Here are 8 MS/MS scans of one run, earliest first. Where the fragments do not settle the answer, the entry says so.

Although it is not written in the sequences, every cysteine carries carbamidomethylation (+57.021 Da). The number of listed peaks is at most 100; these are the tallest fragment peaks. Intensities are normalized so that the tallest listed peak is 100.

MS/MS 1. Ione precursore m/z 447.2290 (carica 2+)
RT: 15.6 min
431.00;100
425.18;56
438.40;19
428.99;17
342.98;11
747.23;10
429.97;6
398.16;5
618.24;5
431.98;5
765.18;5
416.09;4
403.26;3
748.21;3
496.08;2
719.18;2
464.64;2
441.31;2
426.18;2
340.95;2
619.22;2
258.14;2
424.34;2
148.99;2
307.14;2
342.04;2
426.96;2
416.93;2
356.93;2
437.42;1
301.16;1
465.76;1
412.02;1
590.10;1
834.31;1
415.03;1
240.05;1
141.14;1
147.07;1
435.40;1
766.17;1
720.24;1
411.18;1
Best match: RIQGM[Dioxidation]EK
Probability correct: 30%
What each peak is: 398.16: b3, 438.40: parent-H2O++, 496.08: y4, 618.24: b5, 619.22: b5 iso1, 747.23: b6, 748.21: b6 iso1

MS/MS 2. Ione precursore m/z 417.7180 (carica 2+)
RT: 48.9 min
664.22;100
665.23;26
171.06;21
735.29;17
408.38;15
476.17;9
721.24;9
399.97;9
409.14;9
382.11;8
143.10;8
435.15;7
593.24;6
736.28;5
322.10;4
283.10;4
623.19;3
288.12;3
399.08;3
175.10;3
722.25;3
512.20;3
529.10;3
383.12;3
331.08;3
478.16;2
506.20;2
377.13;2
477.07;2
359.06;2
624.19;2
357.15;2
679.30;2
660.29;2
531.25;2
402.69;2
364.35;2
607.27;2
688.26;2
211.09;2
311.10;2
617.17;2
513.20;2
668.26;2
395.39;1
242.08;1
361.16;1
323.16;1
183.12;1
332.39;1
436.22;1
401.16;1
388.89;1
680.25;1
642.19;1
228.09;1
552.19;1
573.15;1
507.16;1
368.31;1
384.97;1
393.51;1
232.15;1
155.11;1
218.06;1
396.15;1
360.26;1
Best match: LGGMVW[Oxidation]R
Probability correct: 90%
What each peak is: 143.10: a2, 171.06: b2, 175.10: y1, 331.08: a4, 377.13: y2, 476.17: y3, 477.07: y3 iso1, 660.29: b6, 664.22: y5, 665.23: y5 iso1, 721.24: y6, 722.25: y6 iso1

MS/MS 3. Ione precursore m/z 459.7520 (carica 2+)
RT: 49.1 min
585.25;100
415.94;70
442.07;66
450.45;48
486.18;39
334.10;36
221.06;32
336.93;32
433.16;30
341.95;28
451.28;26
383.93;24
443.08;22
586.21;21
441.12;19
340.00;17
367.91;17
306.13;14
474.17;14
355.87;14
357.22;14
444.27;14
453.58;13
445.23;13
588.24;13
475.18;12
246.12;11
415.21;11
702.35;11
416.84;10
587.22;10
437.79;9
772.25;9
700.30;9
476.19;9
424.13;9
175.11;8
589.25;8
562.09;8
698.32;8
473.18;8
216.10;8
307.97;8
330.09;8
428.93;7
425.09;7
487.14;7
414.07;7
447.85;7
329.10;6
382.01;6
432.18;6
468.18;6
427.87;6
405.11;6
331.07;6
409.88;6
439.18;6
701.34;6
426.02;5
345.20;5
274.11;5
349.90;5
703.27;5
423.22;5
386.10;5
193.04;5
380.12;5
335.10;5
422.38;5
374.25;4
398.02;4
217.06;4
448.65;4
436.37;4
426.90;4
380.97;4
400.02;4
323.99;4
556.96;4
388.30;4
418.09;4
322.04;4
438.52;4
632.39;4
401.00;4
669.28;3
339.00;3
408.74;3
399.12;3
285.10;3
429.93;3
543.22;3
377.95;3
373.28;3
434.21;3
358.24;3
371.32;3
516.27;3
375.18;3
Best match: M[Dioxidation]GLVEPLK
Probability correct: 90%
What each peak is: 193.04: a2, 221.06: b2, 306.13: a3, 334.10: b3, 357.22: y3, 358.24: y3 iso1, 415.21: b4-H2O, 433.16: b4, 434.21: b4 iso1, 450.45: parent-H2O++, 486.18: y4, 487.14: y4 iso1, 562.09: b5, 585.25: y5, 586.21: y5 iso1, 698.32: y6, 772.25: b7

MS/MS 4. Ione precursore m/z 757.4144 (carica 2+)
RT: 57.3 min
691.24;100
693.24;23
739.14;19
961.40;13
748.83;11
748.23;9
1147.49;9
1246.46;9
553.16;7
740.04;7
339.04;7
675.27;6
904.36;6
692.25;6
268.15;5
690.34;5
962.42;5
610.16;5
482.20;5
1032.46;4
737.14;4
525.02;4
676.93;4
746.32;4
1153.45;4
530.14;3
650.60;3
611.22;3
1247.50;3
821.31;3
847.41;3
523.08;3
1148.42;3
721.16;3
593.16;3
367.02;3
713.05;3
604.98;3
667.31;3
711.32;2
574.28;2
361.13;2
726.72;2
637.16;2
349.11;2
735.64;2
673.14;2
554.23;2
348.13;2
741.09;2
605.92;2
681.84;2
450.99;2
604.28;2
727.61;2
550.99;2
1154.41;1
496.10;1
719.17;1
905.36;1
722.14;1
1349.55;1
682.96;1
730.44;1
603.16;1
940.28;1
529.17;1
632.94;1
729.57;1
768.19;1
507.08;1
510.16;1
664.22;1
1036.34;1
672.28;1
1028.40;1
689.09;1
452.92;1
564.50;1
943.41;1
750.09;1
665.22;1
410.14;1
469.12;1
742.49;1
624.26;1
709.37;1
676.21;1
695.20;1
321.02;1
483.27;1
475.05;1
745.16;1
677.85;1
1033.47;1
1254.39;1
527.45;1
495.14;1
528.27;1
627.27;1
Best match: [Delta:H(2)C(2)]-LQVDAGGTATNVTLK
Probability correct: 85%
What each peak is: 268.15: b2, 339.04: a3, 349.11: b3-H2O, 361.13: y3, 367.02: b3, 482.20: b4, 483.27: b4 iso1, 553.16: b5, 554.23: b5 iso1, 574.28: y5, 593.16: b6-NH3, 610.16: b6, 667.31: b7, 675.27: y6, 676.21: y6 iso1, 746.32: y7, 748.23: parent-H2O++, 821.31: b9-H2O, 847.41: y8, 904.36: y9, 905.36: y9 iso1, 961.40: y10, 962.42: y10 iso1, 1032.46: y11, 1033.47: y11 iso1, 1147.49: y12, 1148.42: y12 iso1, 1153.45: b12, 1154.41: b12 iso1, 1246.46: y13, 1247.50: y13 iso1

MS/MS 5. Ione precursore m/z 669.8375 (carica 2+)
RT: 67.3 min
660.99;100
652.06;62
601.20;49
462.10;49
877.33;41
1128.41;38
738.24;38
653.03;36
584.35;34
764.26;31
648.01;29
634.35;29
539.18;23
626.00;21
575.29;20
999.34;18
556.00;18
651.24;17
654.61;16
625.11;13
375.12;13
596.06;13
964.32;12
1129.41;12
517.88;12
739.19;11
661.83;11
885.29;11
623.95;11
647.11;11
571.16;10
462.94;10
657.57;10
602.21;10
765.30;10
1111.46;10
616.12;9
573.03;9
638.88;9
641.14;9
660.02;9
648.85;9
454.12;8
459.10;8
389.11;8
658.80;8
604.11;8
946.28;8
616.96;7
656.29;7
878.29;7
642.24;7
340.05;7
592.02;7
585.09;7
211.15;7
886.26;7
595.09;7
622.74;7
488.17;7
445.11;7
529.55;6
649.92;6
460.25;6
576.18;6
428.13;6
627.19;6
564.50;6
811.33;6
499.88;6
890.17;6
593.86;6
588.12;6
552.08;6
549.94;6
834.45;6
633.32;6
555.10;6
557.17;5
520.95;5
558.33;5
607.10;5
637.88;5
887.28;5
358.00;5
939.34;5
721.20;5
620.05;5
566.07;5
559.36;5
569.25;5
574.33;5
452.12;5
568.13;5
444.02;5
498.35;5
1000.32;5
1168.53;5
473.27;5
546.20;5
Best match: [Delta:H(2)C(2)]-AIENFYISNNK
Probability correct: 75%
What each peak is: 211.15: b2, 340.05: b3, 375.12: y3, 445.11: y4-NH3, 454.12: b4, 462.10: y4, 462.94: y4 iso1, 575.29: y5, 576.18: y5 iso1, 601.20: b5, 602.21: b5 iso1, 660.99: parent-H2O++, 721.20: y6-NH3, 738.24: y6, 739.19: y6 iso1, 764.26: b6, 765.30: b6 iso1, 877.33: b7, 878.29: b7 iso1, 885.29: y7, 886.26: y7 iso1, 946.28: b8-H2O, 964.32: b8, 999.34: y8, 1000.32: y8 iso1, 1128.41: y9, 1129.41: y9 iso1

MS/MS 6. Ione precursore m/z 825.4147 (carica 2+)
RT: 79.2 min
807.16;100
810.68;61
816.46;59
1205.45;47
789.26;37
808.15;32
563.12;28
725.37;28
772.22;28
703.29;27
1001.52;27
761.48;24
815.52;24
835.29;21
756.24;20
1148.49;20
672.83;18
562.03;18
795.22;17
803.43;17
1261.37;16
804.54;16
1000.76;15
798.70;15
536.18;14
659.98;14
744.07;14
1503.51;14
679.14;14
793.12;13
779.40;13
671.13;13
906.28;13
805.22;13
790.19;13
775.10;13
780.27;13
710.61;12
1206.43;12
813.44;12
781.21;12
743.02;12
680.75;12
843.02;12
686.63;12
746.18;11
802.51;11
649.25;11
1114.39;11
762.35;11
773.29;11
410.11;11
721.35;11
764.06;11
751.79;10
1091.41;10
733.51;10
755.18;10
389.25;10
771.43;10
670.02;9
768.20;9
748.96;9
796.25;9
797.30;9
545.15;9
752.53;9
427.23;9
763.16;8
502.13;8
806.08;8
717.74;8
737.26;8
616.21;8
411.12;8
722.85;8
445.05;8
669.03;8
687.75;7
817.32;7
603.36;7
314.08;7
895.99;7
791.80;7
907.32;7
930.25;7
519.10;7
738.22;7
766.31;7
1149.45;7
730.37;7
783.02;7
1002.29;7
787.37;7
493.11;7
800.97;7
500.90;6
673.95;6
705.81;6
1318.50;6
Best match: [Delta:H(2)C(2)]-AFSIGGGQADALM[Oxidation]LEK
Probability correct: 85%
What each peak is: 314.08: b3-H2O, 389.25: y3, 427.23: b4-H2O, 445.05: b4, 502.13: b5, 519.10: y4-NH3, 536.18: y4, 603.36: y12++, 616.21: b7, 649.25: y5, 659.98: y13++, 703.29: y6-NH3 or y14++, 787.37: a9, 815.52: b9, 816.46: parent-H2O++, 835.29: y7, 906.28: y8, 907.32: y8 iso1, 930.25: b10, 1001.52: b11, 1091.41: y10, 1114.39: b12, 1148.49: y11, 1149.45: y11 iso1, 1205.45: y12, 1206.43: y12 iso1, 1261.37: b13, 1318.50: y13, 1503.51: b15

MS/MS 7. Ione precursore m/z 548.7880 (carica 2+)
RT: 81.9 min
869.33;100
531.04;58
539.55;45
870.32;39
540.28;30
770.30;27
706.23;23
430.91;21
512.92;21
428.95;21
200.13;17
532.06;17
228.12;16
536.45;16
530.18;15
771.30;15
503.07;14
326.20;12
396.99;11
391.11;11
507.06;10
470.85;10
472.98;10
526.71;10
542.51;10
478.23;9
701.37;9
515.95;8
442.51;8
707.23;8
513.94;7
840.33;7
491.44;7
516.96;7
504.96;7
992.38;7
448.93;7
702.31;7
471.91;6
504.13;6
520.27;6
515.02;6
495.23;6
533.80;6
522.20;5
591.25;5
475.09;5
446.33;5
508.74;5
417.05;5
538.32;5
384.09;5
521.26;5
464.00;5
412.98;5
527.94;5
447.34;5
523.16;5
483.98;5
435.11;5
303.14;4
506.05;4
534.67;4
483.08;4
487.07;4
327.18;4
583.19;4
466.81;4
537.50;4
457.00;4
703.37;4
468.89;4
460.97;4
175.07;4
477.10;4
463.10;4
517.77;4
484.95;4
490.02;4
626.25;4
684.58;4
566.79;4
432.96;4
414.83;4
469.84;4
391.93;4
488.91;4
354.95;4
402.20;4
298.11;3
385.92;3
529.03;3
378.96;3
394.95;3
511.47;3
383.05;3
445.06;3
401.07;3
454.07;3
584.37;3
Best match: NLYDIW[Dioxidation]LK
Probability correct: 80%
What each peak is: 200.13: a2, 228.12: b2, 391.11: b3, 391.93: b3 iso1, 478.23: y3, 539.55: parent-H2O++, 706.23: y5, 707.23: y5 iso1, 869.33: y6, 870.32: y6 iso1

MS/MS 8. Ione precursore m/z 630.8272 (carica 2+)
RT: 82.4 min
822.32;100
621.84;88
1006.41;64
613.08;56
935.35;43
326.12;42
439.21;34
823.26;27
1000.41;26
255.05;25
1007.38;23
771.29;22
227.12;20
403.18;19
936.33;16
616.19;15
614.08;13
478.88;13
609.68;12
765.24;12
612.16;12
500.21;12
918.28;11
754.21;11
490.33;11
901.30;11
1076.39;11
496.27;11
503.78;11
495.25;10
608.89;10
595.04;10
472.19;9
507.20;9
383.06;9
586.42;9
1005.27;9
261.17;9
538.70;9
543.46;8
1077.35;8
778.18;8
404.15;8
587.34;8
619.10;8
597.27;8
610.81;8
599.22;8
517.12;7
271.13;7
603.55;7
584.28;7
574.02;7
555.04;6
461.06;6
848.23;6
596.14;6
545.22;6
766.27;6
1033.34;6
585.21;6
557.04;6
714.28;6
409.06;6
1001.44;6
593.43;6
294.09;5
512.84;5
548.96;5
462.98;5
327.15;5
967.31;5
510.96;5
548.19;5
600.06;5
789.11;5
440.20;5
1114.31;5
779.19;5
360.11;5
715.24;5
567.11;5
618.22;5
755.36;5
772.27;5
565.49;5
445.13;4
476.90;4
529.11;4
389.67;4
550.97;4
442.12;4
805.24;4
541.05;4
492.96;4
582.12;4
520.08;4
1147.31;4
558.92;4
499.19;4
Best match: [Delta:H(2)C(2)]-DIALGEEFVNK
Probability correct: 85%
What each peak is: 227.12: a2, 255.05: b2, 261.17: y2, 326.12: b3, 360.11: y3, 383.06: y6++, 439.21: b4, 440.20: b4 iso1, 496.27: b5, 503.78: y9++, 507.20: y4, 597.27: a6, 618.22: y5-H2O, 621.84: parent-H2O++, 754.21: b7, 755.36: b7 iso1, 765.24: y6, 766.27: y6 iso1, 805.24: y7-NH3, 822.32: y7, 823.26: y7 iso1, 901.30: b8, 935.35: y8, 936.33: y8 iso1, 1000.41: b9, 1001.44: b9 iso1, 1006.41: y9, 1007.38: y9 iso1

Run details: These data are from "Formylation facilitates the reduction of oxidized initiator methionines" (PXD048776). Sample from Escherichia coli. In vitro reduction of oxidized formylated substrate by MsrA or MsrB; peptides analysed on a 30 cm C18 nanoLC column with an Easy nLC-1200 coupled to an Orbitrap Fusion Lumos, positive mode, data-dependent acquisition with CID ion-trap MS2. Sample details: method: C18 nanoLC, Orbitrap Fusion Lumos, positive mode, DDA CID. Protein cleavage by trypsin. How were the ions fragmented? By CID. Low-resolution MS/MS; allow 0.5 m/z on fragment masses.